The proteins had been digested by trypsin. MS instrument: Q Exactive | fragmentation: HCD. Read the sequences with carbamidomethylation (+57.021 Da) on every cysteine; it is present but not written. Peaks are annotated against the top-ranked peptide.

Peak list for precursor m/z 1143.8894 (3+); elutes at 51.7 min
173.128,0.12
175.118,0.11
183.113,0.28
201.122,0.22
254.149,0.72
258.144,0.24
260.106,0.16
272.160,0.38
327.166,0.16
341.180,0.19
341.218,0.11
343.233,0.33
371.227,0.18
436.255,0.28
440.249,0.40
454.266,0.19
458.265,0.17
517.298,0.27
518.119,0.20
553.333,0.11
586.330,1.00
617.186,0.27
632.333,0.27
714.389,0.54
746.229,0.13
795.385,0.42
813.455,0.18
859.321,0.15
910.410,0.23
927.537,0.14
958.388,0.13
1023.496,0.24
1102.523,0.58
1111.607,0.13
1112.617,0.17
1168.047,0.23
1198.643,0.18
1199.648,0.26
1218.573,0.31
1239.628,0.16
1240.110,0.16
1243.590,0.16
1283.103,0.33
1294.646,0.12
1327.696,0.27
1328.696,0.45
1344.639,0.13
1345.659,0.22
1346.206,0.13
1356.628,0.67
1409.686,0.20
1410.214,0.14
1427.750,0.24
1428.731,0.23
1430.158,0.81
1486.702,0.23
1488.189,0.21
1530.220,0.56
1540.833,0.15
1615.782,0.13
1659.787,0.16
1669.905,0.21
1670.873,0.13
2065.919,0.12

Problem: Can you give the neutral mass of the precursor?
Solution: 3428.646 Da, which is the difference m/z − 1.00728 multiplied by 3.

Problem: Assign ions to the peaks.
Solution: 517.30: y4+, 632.33: y5+ +D, 795.39: y6+ +Y, 910.41: y7+ +D, 1023.50: y8+ +I, 1243.59: y10+ +GY, 1344.64: y11+ +T, 1102.52: y18++, 1168.05: y19++ +M, 1218.57: y20++ +T, 1283.10: y21++ +E, 1356.63: y22++ +F, 1430.16: y23++ +F, 1530.22: y25++ +SI, 201.12: b2+ +IS, 272.16: b3+ +A, 371.23: b4+ +V, 458.27: b5+ +S, 258.14: y2-H2O+, 183.11: b2-H2O+, 254.15: b3-H2O+, 440.25: b5-H2O+, 553.33: b6-H2O+, 173.13: a2+, 343.23: a4+

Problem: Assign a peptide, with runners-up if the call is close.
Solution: ISAVSIFFETMPYRLNESTGYIDYDQLEK [99%]

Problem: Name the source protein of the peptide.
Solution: Serine hydroxymethyltransferase (LOC104246713, A0A1U7YG19, Nicotiana sylvestris), residues 190 to 218; number of other genes with the same peptide: 3.

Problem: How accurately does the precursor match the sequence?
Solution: A theoretical m/z of 1143.8902 puts the error at -0.7 ppm.